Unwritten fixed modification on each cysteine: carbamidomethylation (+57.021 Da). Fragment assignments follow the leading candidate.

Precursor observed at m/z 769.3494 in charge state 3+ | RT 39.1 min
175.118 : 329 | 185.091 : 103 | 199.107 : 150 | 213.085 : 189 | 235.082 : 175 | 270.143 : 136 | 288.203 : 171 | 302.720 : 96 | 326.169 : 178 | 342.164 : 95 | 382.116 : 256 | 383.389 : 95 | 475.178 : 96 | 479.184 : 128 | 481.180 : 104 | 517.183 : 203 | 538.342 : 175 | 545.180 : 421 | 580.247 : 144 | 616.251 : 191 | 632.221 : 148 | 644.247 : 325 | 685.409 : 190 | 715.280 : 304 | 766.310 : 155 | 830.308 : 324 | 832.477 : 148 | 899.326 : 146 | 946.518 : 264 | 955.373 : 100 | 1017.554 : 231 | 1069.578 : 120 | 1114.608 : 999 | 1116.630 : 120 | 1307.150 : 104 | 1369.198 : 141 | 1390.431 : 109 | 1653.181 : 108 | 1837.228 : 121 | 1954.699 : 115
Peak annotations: [(1114.608, "y9"), (545.180, "b4"), (175.118, "y1"), (644.247, "b5"), (830.308, "b7"), (715.280, "b6"), (946.518, "y7"), (382.116, "b3"), (1017.554, "y8"), (517.183, "a4"), (616.251, "a5"), (685.409, "y5"), (538.342, "y4"), (235.082, "b2"), (288.203, "y2"), (766.310, "b7-64"), (199.107, "TP internal"), (832.477, "y6"), (580.247, "b5-64"), (270.143, "TPA internal"), (481.180, "b4-64")]
Sequence: HN[-17.0265]M[+15.9949]YVADCTTPANFFHLLR
ID confidence: more likely than not
Observed mass: 2305.026 Da

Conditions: organism=Flavobacterium johnsoniae UW101. Recorded for this sample: strain: UW101; material: soluble fraction; extract: SDS-PAGE gel bands, trypsin digest. The protease used was trypsin. The mass spectrometer used for acquisition was Orbitrap Fusion Lumos.